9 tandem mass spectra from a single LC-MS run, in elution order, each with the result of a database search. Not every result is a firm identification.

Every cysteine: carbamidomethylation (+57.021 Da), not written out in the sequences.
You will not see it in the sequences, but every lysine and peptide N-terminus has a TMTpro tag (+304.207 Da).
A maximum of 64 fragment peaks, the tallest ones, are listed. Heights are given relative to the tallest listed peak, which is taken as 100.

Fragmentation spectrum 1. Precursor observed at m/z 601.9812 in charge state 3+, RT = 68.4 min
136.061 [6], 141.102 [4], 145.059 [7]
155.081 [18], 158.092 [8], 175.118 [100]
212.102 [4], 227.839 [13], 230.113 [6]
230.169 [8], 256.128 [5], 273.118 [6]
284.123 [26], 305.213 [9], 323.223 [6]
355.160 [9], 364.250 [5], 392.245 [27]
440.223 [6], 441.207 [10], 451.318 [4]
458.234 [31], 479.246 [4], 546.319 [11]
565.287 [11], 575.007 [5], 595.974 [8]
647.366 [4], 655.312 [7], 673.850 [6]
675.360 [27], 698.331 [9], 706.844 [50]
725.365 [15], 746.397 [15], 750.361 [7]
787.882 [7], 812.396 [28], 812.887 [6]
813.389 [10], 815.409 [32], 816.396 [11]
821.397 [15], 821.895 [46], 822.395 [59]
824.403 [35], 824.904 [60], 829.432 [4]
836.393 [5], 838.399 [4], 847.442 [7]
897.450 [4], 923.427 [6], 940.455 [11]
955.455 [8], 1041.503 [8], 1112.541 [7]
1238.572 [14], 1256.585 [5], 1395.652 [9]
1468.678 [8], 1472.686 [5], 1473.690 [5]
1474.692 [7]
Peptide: SPGEATQSGARPADR
Confidence: near certain, 99%
Identified fragments:
136.061 [6] (?), 141.102 [4] (?), 145.059 [7] (int. SG)
155.081 [18] (int. PG), 158.092 [8] (y1-NH3), 175.118 [100] (y1)
212.102 [4] (int. TQ-H2O), 227.839 [13] (?), 230.113 [6] (int. TQ)
230.169 [8] (?), 256.128 [5] (?), 273.118 [6] (y2-NH3)
284.123 [26] (int. PGE), 305.213 [9] (tag ion), 323.223 [6] (?)
355.160 [9] (int. PGEA), 364.250 [5] (a1), 392.245 [27] (b1)
440.223 [6] (y4-H2O), 441.207 [10] (y4-NH3), 451.318 [4] (?)
458.234 [31] (y4), 479.246 [4] (y9 2+), 546.319 [11] (b3)
565.287 [11] (y11 2+), 575.007 [5] (?), 595.974 [8] (precursor-H2O 3+)
647.366 [4] (a4), 655.312 [7] (?), 673.850 [6] (b11 2+)
675.360 [27] (b4), 698.331 [9] (y14-NH3 2+), 706.844 [50] (y14 2+)
725.365 [15] (y7-NH3), 746.397 [15] (b5), 750.361 [7] (?)
787.882 [7] (?), 812.396 [28] (y8-NH3), 812.887 [6] (?)
813.389 [10] (?), 815.409 [32] (b14 2+), 816.396 [11] (?)
821.397 [15] (?), 821.895 [46] (?), 822.395 [59] (?)
824.403 [35] (?), 824.904 [60] (?), 829.432 [4] (y8)
836.393 [5] (?), 838.399 [4] (?), 847.442 [7] (b6)
897.450 [4] (?), 923.427 [6] (?), 940.455 [11] (y9-NH3)
955.455 [8] (?), 1041.503 [8] (y10-NH3), 1112.541 [7] (y11-NH3)
1238.572 [14] (?), 1256.585 [5] (?), 1395.652 [9] (y14-NH3)
1468.678 [8] (?), 1472.686 [5] (?), 1473.690 [5] (?)
1474.692 [7] (?)

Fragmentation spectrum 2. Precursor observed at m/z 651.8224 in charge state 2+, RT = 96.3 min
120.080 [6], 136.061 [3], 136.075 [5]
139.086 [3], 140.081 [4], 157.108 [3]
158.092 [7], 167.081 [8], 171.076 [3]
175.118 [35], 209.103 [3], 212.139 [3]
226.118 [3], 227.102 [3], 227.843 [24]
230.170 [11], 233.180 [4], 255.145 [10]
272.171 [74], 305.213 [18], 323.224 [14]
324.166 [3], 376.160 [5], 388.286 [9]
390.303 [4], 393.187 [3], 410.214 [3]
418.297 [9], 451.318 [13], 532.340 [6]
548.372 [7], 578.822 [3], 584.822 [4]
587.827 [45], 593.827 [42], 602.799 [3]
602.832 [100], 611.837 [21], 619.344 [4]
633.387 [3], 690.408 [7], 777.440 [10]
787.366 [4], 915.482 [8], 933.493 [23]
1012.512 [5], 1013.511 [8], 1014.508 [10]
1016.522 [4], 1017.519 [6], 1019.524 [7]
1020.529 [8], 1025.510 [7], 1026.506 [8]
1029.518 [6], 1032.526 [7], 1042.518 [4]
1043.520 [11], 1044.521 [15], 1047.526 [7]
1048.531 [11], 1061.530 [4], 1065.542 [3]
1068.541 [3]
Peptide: LNTGSSS(ph)PR
Confidence: very likely, 95%
Identified fragments:
120.080 [6] (?), 136.061 [3] (?), 136.075 [5] (?)
139.086 [3] (?), 140.081 [4] (?), 157.108 [3] (y1-H2O)
158.092 [7] (y1-NH3), 167.081 [8] (?), 171.076 [3] (?)
175.118 [35] (y1), 209.103 [3] (?), 212.139 [3] (?)
226.118 [3] (?), 227.102 [3] (?), 227.843 [24] (?)
230.170 [11] (?), 233.180 [4] (?), 255.145 [10] (y2-NH3)
272.171 [74] (y2), 305.213 [18] (tag ion), 323.224 [14] (?)
324.166 [3] (?), 376.160 [5] (?), 388.286 [9] (?)
390.303 [4] (a1), 393.187 [3] (?), 410.214 [3] (?)
418.297 [9] (b1), 451.318 [13] (?), 532.340 [6] (b2)
548.372 [7] (?), 578.822 [3] (?), 584.822 [4] (?)
587.827 [45] (?), 593.827 [42] (?), 602.799 [3] (?)
602.832 [100] (precursor-H3PO4 2+), 611.837 [21] (?), 619.344 [4] (?)
633.387 [3] (b3), 690.408 [7] (b4), 777.440 [10] (b5)
787.366 [4] (y8-H3PO4), 915.482 [8] (?), 933.493 [23] (b7-H3PO4)
1012.512 [5] (?), 1013.511 [8] (?), 1014.508 [10] (?)
1016.522 [4] (?), 1017.519 [6] (?), 1019.524 [7] (?)
1020.529 [8] (?), 1025.510 [7] (?), 1026.506 [8] (?)
1029.518 [6] (?), 1032.526 [7] (?), 1042.518 [4] (?)
1043.520 [11] (?), 1044.521 [15] (?), 1047.526 [7] (?)
1048.531 [11] (?), 1061.530 [4] (?), 1065.542 [3] (?)
1068.541 [3] (?)

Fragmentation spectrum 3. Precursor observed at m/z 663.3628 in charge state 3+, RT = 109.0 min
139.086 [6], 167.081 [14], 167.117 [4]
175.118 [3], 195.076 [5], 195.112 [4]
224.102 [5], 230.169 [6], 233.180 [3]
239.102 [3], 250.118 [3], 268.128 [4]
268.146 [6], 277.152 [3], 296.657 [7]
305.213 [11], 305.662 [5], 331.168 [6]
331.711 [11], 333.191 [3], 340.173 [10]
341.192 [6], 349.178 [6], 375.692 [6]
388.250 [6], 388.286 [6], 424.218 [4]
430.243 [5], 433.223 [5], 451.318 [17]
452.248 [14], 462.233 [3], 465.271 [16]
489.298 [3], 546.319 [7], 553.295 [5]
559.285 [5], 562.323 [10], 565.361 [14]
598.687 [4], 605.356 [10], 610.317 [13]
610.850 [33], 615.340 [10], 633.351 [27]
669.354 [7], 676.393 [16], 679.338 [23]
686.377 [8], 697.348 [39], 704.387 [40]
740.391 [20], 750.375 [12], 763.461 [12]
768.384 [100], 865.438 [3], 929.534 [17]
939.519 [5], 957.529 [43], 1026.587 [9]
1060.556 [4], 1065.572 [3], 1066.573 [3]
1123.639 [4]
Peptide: M(ox)TGSAPPPS(-h2o)PTPNK
Confidence: very likely, 85%
Alternatives: other (long shot, 15%)
Identified fragments:
139.086 [6] (int. PS(-h2o)-CO), 167.081 [14] (int. PS(-h2o)), 167.117 [4] (int. PP-CO)
175.118 [3] (?), 195.076 [5] (?), 195.112 [4] (int. PP)
224.102 [5] (?), 230.169 [6] (?), 233.180 [3] (?)
239.102 [3] (?), 250.118 [3] (int. S(-h2o)PT-H2O), 268.128 [4] (int. S(-h2o)PT)
268.146 [6] (?), 277.152 [3] (?), 296.657 [7] (?)
305.213 [11] (tag ion), 305.662 [5] (?), 331.168 [6] (?)
331.711 [11] (y3 2+), 333.191 [3] (?), 340.173 [10] (?)
341.192 [6] (?), 349.178 [6] (?), 375.692 [6] (?)
388.250 [6] (?), 388.286 [6] (?), 424.218 [4] (?)
430.243 [5] (?), 433.223 [5] (?), 451.318 [17] (y1)
452.248 [14] (b1), 462.233 [3] (int. PPS(-h2o)PT), 465.271 [16] (y6 2+)
489.298 [3] (b2-CH4SO), 546.319 [7] (b3-CH4SO), 553.295 [5] (b2)
559.285 [5] (int. PPPS(-h2o)PT), 562.323 [10] (y8 2+), 565.361 [14] (y2)
598.687 [4] (?), 605.356 [10] (?), 610.317 [13] (b3)
610.850 [33] (y9 2+), 615.340 [10] (?), 633.351 [27] (b4-CH4SO)
669.354 [7] (a4), 676.393 [16] (?), 679.338 [23] (b4-H2O)
686.377 [8] (?), 697.348 [39] (b4), 704.387 [40] (b5-CH4SO)
740.391 [20] (a5), 750.375 [12] (b5-H2O), 763.461 [12] (y4)
768.384 [100] (b5), 865.438 [3] (b6), 929.534 [17] (y6)
939.519 [5] (?), 957.529 [43] (?), 1026.587 [9] (y7)
1060.556 [4] (?), 1065.572 [3] (?), 1066.573 [3] (?)
1123.639 [4] (y8)

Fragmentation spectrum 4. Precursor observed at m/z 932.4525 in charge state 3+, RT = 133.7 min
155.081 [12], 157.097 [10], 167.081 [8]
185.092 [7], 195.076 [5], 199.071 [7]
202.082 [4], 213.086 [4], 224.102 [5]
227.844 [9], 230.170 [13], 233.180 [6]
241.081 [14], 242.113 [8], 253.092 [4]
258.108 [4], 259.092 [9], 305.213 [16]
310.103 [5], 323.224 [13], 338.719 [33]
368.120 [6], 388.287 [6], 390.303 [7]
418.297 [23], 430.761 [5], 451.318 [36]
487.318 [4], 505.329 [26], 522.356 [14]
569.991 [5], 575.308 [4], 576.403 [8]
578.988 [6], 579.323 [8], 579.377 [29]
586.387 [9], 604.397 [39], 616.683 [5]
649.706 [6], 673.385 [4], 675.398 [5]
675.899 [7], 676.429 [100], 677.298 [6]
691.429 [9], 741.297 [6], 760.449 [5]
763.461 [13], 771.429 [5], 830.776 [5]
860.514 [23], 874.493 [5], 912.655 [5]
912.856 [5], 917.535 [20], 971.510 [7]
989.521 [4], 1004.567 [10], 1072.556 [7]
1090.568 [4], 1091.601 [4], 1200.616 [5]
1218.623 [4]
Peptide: LSVSS(ph)NDTQESGNSSGPSPGAK at M+1
Confidence: very likely, 90%
Identified fragments:
155.081 [12] (int. GP), 157.097 [10] (int. PS-CO), 167.081 [8] (int. PS-H2O)
185.092 [7] (int. PS), 195.076 [5] (?), 199.071 [7] (?)
202.082 [4] (int. NS), 213.086 [4] (?), 224.102 [5] (int. SGP-H2O)
227.844 [9] (?), 230.170 [13] (?), 233.180 [6] (?)
241.081 [14] (?), 242.113 [8] (int. SGP), 253.092 [4] (?)
258.108 [4] (int. QE), 259.092 [9] (?), 305.213 [16] (tag ion)
310.103 [5] (?), 323.224 [13] (?), 338.719 [33] (y4 2+)
368.120 [6] (?), 388.287 [6] (?), 390.303 [7] (a1)
418.297 [23] (b1), 430.761 [5] (y6 2+), 451.318 [36] (y1)
487.318 [4] (b2-H2O), 505.329 [26] (b2), 522.356 [14] (y2)
569.991 [5] (?), 575.308 [4] (?), 576.403 [8] (a3)
578.988 [6] (?), 579.323 [8] (?), 579.377 [29] (y3)
586.387 [9] (b3-H2O), 604.397 [39] (b3), 616.683 [5] (?)
649.706 [6] (?), 673.385 [4] (?), 675.398 [5] (?)
675.899 [7] (?), 676.429 [100] (y4), 677.298 [6] (?)
691.429 [9] (b4), 741.297 [6] (?), 760.449 [5] (b5-H3PO4)
763.461 [13] (y5), 771.429 [5] (?), 830.776 [5] (?)
860.514 [23] (y6), 874.493 [5] (b6-H3PO4), 912.655 [5] (?)
912.856 [5] (?), 917.535 [20] (y7), 971.510 [7] (?)
989.521 [4] (b7-H3PO4), 1004.567 [10] (y8), 1072.556 [7] (?)
1090.568 [4] (b8-H3PO4), 1091.601 [4] (y9), 1200.616 [5] (?)
1218.623 [4] (b9-H3PO4)

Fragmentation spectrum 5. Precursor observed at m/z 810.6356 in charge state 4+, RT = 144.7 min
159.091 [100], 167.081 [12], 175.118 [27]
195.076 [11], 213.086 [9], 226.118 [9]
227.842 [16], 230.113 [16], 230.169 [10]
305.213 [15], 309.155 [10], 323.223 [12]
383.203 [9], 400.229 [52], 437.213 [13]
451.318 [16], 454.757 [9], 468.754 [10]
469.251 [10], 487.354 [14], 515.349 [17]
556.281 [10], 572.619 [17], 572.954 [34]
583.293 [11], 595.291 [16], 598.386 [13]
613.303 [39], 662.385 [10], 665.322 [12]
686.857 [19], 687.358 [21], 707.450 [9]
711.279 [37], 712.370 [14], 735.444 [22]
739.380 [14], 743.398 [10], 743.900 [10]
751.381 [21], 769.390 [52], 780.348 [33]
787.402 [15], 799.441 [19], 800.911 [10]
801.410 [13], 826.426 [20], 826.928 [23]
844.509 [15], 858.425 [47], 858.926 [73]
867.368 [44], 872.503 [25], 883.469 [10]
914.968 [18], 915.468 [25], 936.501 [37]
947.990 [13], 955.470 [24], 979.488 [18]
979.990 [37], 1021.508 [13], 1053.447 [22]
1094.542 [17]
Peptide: PIM(ox)HHPPNQIDDLETQWGVGSS(ph)PQR
Confidence: near certain, 98%
Identified fragments:
159.091 [100] (immonium W), 167.081 [12] (?), 175.118 [27] (y1)
195.076 [11] (?), 213.086 [9] (?), 226.118 [9] (int. PQ)
227.842 [16] (?), 230.113 [16] (int. TQ), 230.169 [10] (?)
305.213 [15] (tag ion), 309.155 [10] (int. PPN), 323.223 [12] (?)
383.203 [9] (y3-NH3), 400.229 [52] (y3), 437.213 [13] (int. PPNQ)
451.318 [16] (?), 454.757 [9] (?), 468.754 [10] (b5 2+)
469.251 [10] (y4-H3PO4), 487.354 [14] (a2), 515.349 [17] (b2)
556.281 [10] (y5-H3PO4), 572.619 [17] (b12 3+), 572.954 [34] (b12 3+ isotope)
583.293 [11] (?), 595.291 [16] (?), 598.386 [13] (b3-CH4SO)
613.303 [39] (y6-H3PO4), 662.385 [10] (b3), 665.322 [12] (int. PPNQID)
686.857 [19] (b9 2+), 687.358 [21] (b9 2+ isotope), 707.450 [9] (?)
711.279 [37] (y6), 712.370 [14] (y7-H3PO4), 735.444 [22] (b4-CH4SO)
739.380 [14] (?), 743.398 [10] (b10 2+), 743.900 [10] (b10 2+ isotope)
751.381 [21] (?), 769.390 [52] (y8-H3PO4), 780.348 [33] (?)
787.402 [15] (?), 799.441 [19] (b4), 800.911 [10] (b11 2+)
801.410 [13] (b11 2+ isotope), 826.426 [20] (?), 826.928 [23] (?)
844.509 [15] (?), 858.425 [47] (b12 2+), 858.926 [73] (b12 2+ isotope)
867.368 [44] (y8), 872.503 [25] (b5-CH4SO), 883.469 [10] (?)
914.968 [18] (b13 2+), 915.468 [25] (b13 2+ isotope), 936.501 [37] (b5)
947.990 [13] (?), 955.470 [24] (y9-H3PO4), 979.488 [18] (b14 2+)
979.990 [37] (b14 2+ isotope), 1021.508 [13] (b15-NH3 2+), 1053.447 [22] (y9)
1094.542 [17] (?)

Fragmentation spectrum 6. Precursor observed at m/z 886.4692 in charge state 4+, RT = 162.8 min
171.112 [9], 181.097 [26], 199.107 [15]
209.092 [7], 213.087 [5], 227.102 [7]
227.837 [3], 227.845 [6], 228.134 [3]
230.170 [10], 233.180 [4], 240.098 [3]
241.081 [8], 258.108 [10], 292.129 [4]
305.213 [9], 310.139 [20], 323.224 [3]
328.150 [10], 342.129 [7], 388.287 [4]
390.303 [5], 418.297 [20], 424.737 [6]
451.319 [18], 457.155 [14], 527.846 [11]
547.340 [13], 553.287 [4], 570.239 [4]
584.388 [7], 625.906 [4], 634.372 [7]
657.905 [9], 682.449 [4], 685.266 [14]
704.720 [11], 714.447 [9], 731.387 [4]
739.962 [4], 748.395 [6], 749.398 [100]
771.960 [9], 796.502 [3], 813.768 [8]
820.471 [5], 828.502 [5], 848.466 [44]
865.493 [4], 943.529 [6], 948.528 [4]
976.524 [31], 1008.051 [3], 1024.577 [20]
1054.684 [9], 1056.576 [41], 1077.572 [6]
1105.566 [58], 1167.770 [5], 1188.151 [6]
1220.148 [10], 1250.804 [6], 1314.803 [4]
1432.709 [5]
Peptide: LEPHIY(ph)AVADVAY(ph)HAM(ox)LQRKK at M+1
Confidence: toss-up, 55%
Alternatives: other (toss-up, 45%)
Identified fragments:
171.112 [9] (?), 181.097 [26] (?), 199.107 [15] (?)
209.092 [7] (?), 213.087 [5] (?), 227.102 [7] (?)
227.837 [3] (?), 227.845 [6] (?), 228.134 [3] (?)
230.170 [10] (?), 233.180 [4] (?), 240.098 [3] (?)
241.081 [8] (?), 258.108 [10] (?), 292.129 [4] (?)
305.213 [9] (tag ion), 310.139 [20] (?), 323.224 [3] (?)
328.150 [10] (?), 342.129 [7] (?), 388.287 [4] (?)
390.303 [5] (a1), 418.297 [20] (b1), 424.737 [6] (?)
451.319 [18] (y1), 457.155 [14] (?), 527.846 [11] (?)
547.340 [13] (b2), 553.287 [4] (?), 570.239 [4] (?)
584.388 [7] (y4 2+), 625.906 [4] (?), 634.372 [7] (?)
657.905 [9] (?), 682.449 [4] (y6-CH4SO 2+), 685.266 [14] (?)
704.720 [11] (?), 714.447 [9] (y6 2+), 731.387 [4] (?)
739.962 [4] (?), 748.395 [6] (?), 749.398 [100] (?)
771.960 [9] (?), 796.502 [3] (?), 813.768 [8] (?)
820.471 [5] (?), 828.502 [5] (?), 848.466 [44] (?)
865.493 [4] (?), 943.529 [6] (?), 948.528 [4] (?)
976.524 [31] (?), 1008.051 [3] (?), 1024.577 [20] (?)
1054.684 [9] (?), 1056.576 [41] (?), 1077.572 [6] (?)
1105.566 [58] (?), 1167.770 [5] (y4), 1188.151 [6] (?)
1220.148 [10] (?), 1250.804 [6] (?), 1314.803 [4] (?)
1432.709 [5] (?)

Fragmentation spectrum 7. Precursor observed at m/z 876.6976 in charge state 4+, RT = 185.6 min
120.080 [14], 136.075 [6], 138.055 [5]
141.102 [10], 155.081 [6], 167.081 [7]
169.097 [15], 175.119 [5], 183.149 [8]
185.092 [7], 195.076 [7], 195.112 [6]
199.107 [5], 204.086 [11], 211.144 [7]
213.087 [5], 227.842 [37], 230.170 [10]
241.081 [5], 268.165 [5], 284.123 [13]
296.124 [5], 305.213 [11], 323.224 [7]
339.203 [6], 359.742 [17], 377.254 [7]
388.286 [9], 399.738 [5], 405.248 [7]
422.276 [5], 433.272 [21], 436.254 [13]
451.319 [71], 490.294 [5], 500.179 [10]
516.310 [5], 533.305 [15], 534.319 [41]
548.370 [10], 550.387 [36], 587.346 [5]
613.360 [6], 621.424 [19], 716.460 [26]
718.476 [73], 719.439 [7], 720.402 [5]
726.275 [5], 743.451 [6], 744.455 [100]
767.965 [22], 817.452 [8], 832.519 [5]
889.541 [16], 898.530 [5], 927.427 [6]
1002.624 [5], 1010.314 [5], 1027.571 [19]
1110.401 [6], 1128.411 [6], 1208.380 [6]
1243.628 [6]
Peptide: QTPLPGEM(ox)S(ph)PEGEESPPPLQLGNPAVK
Confidence: likely, 75%
Alternatives: QTPLPGEM(ox)SPEGEES(ph)PPPLQLGNPAVK (long shot, 25%)
Localization is not certain.
Identified fragments for the first candidate:
120.080 [14] (?), 136.075 [6] (?), 138.055 [5] (?)
141.102 [10] (int. PA-CO), 155.081 [6] (int. PG), 167.081 [7] (int. SP-H2O)
169.097 [15] (int. PA), 175.119 [5] (?), 183.149 [8] (int. PL-CO)
185.092 [7] (int. SP), 195.076 [7] (?), 195.112 [6] (int. PP)
199.107 [5] (int. TP), 204.086 [11] (?), 211.144 [7] (int. PL)
213.087 [5] (?), 227.842 [37] (?), 230.170 [10] (?)
241.081 [5] (?), 268.165 [5] (int. LPG), 284.123 [13] (int. PGE)
296.124 [5] (?), 305.213 [11] (tag ion), 323.224 [7] (?)
339.203 [6] (int. PLQ), 359.742 [17] (y4 2+), 377.254 [7] (?)
388.286 [9] (?), 399.738 [5] (?), 405.248 [7] (int. PPPL)
422.276 [5] (?), 433.272 [21] (b1), 436.254 [13] (int. PPLQ)
451.319 [71] (y1), 490.294 [5] (?), 500.179 [10] (?)
516.310 [5] (b2-H2O), 533.305 [15] (int. PPPLQ), 534.319 [41] (b2)
548.370 [10] (?), 550.387 [36] (y2), 587.346 [5] (?)
613.360 [6] (b3-H2O), 621.424 [19] (y3), 716.460 [26] (a4)
718.476 [73] (y4), 719.439 [7] (y11 2+), 720.402 [5] (?)
726.275 [5] (?), 743.451 [6] (?), 744.455 [100] (b4)
767.965 [22] (y12 2+), 817.452 [8] (?), 832.519 [5] (y5)
889.541 [16] (y6), 898.530 [5] (b6), 927.427 [6] (?)
1002.624 [5] (y7), 1010.314 [5] (?), 1027.571 [19] (b7)
1110.401 [6] (?), 1128.411 [6] (?), 1208.380 [6] (?)
1243.628 [6] (b9-H3PO4)

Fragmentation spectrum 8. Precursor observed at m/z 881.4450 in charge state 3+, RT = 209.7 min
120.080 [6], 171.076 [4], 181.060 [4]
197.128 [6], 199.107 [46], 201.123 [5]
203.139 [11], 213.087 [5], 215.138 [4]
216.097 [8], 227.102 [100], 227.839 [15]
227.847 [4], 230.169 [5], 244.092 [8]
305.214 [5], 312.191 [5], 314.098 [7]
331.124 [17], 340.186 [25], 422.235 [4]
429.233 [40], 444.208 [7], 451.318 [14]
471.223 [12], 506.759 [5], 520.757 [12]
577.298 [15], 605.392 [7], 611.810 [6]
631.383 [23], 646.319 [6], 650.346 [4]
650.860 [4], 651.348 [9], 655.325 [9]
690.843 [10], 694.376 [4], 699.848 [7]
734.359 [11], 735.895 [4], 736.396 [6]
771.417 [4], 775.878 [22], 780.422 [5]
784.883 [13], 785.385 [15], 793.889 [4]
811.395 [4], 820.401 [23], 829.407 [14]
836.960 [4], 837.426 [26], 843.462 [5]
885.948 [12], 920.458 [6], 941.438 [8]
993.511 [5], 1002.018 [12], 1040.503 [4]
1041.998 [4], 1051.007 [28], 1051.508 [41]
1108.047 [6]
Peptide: TRS(ph)PDVISSASTALSQDIPEIA
Confidence: very likely, 95%
Identified fragments:
120.080 [6] (?), 171.076 [4] (?), 181.060 [4] (?)
197.128 [6] (?), 199.107 [46] (int. PE-CO), 201.123 [5] (int. IS)
203.139 [11] (y2), 213.087 [5] (int. PD), 215.138 [4] (?)
216.097 [8] (int. SQ), 227.102 [100] (int. PE), 227.839 [15] (?)
227.847 [4] (?), 230.169 [5] (?), 244.092 [8] (int. QD)
305.214 [5] (tag ion), 312.191 [5] (?), 314.098 [7] (?)
331.124 [17] (int. SQD), 340.186 [25] (int. IPE), 422.235 [4] (b5-H3PO4 2+)
429.233 [40] (y4), 444.208 [7] (int. LSQD), 451.318 [14] (?)
471.223 [12] (b5 2+), 506.759 [5] (?), 520.757 [12] (b6 2+)
577.298 [15] (b7 2+), 605.392 [7] (?), 611.810 [6] (b8-H2O 2+)
631.383 [23] (b3-H3PO4), 646.319 [6] (?), 650.346 [4] (?)
650.860 [4] (b10-H3PO4 2+), 651.348 [9] (?), 655.325 [9] (b9-H2O 2+)
690.843 [10] (b10-H2O 2+), 694.376 [4] (b11-H3PO4 2+), 699.848 [7] (b10 2+)
734.359 [11] (b11-H2O 2+), 735.895 [4] (?), 736.396 [6] (?)
771.417 [4] (?), 775.878 [22] (?), 780.422 [5] (b13-H3PO4 2+)
784.883 [13] (b12-H2O 2+), 785.385 [15] (b12-H2O 2+ isotope), 793.889 [4] (b12 2+)
811.395 [4] (?), 820.401 [23] (b13-H2O 2+), 829.407 [14] (b13 2+)
836.960 [4] (b14-H3PO4 2+), 837.426 [26] (?), 843.462 [5] (b5-H3PO4)
885.948 [12] (b14 2+), 920.458 [6] (b15-H2O 2+), 941.438 [8] (b5)
993.511 [5] (?), 1002.018 [12] (b17-H3PO4 2+), 1040.503 [4] (b6)
1041.998 [4] (b17-H2O 2+), 1051.007 [28] (b17 2+), 1051.508 [41] (b17 2+ isotope)
1108.047 [6] (?)

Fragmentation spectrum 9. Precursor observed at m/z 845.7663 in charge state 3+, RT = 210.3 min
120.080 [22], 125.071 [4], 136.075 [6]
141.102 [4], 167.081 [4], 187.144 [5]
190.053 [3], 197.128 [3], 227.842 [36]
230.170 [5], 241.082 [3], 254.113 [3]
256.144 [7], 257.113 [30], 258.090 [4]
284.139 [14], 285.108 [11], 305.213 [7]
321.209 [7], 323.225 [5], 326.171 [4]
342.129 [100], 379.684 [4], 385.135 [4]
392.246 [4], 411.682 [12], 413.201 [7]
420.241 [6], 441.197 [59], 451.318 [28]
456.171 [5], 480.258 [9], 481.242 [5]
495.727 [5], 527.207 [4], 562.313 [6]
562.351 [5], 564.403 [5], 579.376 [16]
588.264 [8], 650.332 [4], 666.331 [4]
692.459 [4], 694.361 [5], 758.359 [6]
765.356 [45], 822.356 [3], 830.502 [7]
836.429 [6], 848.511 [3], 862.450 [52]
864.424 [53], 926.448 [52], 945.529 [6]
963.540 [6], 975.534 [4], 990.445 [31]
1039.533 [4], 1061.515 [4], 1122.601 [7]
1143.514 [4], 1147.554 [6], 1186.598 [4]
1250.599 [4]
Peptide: DTEDVPWIT(ph)LN(deam)SSIQK
Confidence: very likely, 85%
Alternatives: other (long shot, 15%)
Identified fragments:
120.080 [22] (?), 125.071 [4] (?), 136.075 [6] (?)
141.102 [4] (?), 167.081 [4] (?), 187.144 [5] (?)
190.053 [3] (?), 197.128 [3] (?), 227.842 [36] (?)
230.170 [5] (?), 241.082 [3] (?), 254.113 [3] (?)
256.144 [7] (?), 257.113 [30] (?), 258.090 [4] (?)
284.139 [14] (?), 285.108 [11] (?), 305.213 [7] (tag ion)
321.209 [7] (?), 323.225 [5] (?), 326.171 [4] (?)
342.129 [100] (?), 379.684 [4] (?), 385.135 [4] (?)
392.246 [4] (a1), 411.682 [12] (?), 413.201 [7] (?)
420.241 [6] (b1), 441.197 [59] (int. EDVP), 451.318 [28] (y1)
456.171 [5] (?), 480.258 [9] (?), 481.242 [5] (?)
495.727 [5] (?), 527.207 [4] (?), 562.313 [6] (?)
562.351 [5] (y2-NH3), 564.403 [5] (?), 579.376 [16] (y2)
588.264 [8] (?), 650.332 [4] (b3), 666.331 [4] (?)
692.459 [4] (y3), 694.361 [5] (?), 758.359 [6] (?)
765.356 [45] (b4), 822.356 [3] (?), 830.502 [7] (?)
836.429 [6] (y11 2+), 848.511 [3] (y5-H2O), 862.450 [52] (?)
864.424 [53] (b5), 926.448 [52] (?), 945.529 [6] (?)
963.540 [6] (y6-H2O), 975.534 [4] (?), 990.445 [31] (?)
1039.533 [4] (?), 1061.515 [4] (?), 1122.601 [7] (?)
1143.514 [4] (?), 1147.554 [6] (b7), 1186.598 [4] (?)
1250.599 [4] (?)

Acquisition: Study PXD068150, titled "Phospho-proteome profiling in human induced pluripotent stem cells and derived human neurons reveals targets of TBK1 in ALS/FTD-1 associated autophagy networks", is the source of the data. Source organism: Homo sapiens. Sample conditions: method: TMTpro 18-plex, Orbitrap HCD MS2. For digestion, trypsin was used. Fragment ions were generated by HCD.